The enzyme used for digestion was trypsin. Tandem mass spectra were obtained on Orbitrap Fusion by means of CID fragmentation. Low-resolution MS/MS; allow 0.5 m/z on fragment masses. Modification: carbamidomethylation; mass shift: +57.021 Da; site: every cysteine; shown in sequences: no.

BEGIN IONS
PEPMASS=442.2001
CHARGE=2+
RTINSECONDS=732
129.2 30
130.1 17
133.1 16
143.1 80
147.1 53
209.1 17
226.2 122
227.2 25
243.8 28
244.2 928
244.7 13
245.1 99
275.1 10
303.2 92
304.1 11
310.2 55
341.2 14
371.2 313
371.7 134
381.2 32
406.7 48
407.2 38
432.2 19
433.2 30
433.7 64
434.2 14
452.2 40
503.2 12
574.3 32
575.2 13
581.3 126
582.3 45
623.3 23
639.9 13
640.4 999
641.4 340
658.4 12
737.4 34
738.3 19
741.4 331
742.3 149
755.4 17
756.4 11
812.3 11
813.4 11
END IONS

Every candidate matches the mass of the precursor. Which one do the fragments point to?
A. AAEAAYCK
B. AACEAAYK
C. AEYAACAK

B

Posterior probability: 99%
Ions assigned: y1-18 (129.2); b2 (143.1); y1 (147.1); b3 (303.2); y2 (310.2); y6(2+) (371.2); y3 (381.2); y7(2+) (406.7); b4 (432.2); prec-18(2+) (433.2); y4 (452.2); b5 (503.2); b6 (574.3); b6 13C (575.2); y5 (581.3); y5 13C (582.3); b7 (737.4); b7 13C (738.3); y6 (741.4); y6 13C (742.3)